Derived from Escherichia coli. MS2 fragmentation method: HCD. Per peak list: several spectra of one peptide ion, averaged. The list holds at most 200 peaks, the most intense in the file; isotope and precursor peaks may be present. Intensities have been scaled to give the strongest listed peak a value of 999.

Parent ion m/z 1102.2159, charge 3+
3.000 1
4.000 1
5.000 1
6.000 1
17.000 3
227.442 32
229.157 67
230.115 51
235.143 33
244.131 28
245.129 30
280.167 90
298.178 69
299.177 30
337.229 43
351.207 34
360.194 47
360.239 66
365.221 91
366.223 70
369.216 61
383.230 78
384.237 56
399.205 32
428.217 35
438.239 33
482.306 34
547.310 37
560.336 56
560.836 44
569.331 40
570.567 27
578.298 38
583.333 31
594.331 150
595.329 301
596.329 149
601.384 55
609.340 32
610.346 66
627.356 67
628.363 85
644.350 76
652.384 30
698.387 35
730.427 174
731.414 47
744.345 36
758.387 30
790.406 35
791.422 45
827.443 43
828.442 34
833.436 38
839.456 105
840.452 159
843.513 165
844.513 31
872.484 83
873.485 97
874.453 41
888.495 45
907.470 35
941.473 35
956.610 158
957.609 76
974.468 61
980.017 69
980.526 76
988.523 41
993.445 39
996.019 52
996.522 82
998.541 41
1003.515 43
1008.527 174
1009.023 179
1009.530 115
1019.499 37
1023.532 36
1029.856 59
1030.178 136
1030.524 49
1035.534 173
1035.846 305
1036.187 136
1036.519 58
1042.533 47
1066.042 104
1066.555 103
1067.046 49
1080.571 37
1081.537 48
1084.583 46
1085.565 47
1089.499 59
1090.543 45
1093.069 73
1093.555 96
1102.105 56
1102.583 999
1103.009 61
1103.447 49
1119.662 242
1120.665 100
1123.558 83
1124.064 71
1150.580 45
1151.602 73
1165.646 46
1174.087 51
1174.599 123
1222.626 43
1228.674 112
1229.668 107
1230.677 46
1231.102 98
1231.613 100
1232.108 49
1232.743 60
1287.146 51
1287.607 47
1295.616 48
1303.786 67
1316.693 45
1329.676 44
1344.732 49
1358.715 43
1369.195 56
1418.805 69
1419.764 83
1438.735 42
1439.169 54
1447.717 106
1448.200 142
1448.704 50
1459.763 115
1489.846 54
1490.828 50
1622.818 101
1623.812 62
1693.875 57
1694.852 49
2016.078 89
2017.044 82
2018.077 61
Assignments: y3 at 360.239 | y5 at 601.384 | y6 at 730.427 | y7 at 843.513 | y8 at 956.610 | y9 at 1119.662 | y9^2 at 560.336 | y10 at 1232.743 | y11 at 1303.786 | y11^2 at 652.384 | y12 at 1418.805 | y13 at 1489.846 | y15^2 at 874.453 | y17^2 at 980.017 | y18 at 2016.078 | y18^2 at 1008.527 | y19^2 at 1066.042 | y20^2 at 1123.558 | y21^2 at 1174.087 | y22^2 at 1231.102 | y26^2 at 1447.717 | y28^3 at 1035.534 | b3 at 298.178 | b6 at 569.331 | b11 at 1174.599 | y26-NH3^2 at 1439.169 | b3-H2O at 280.167 | b7-H2O at 698.387 | b8-NH3 at 827.443 | b9-NH3 at 941.473 | b10-NH3 at 1042.533 | QLG internal at 299.177 | PIGT internal at 369.216 | EQLG internal at 428.217 | PIGTFQ internal at 644.350 | y9^2+i at 560.836 | b8-NH3+i at 828.442 | y7+i at 844.513 | y8+i at 957.609 | y17^2+i at 980.526 | y18^2+i at 1009.023 | y18^2+2i at 1009.530 | y19^2+i at 1066.555 | y19^2+2i at 1067.046 | y9+i at 1120.665 | y20^2+i at 1124.064 | y22^2+i at 1231.613 | y22^2+2i at 1232.108 | y26^2+i at 1448.200 | y26^2+2i at 1448.704 | y13+i at 1490.828
Best match: ISPIGTFQNTDN[Deamidated]GPNEEADALYLIEQLGKR (99%)
Theoretical neutral mass: 3303.6259 Da; Explained intensity: 38%; Order taken from the database: I1-S2, G5-T6, F7-Q8, P14-N15, Q26-L27, G28-R30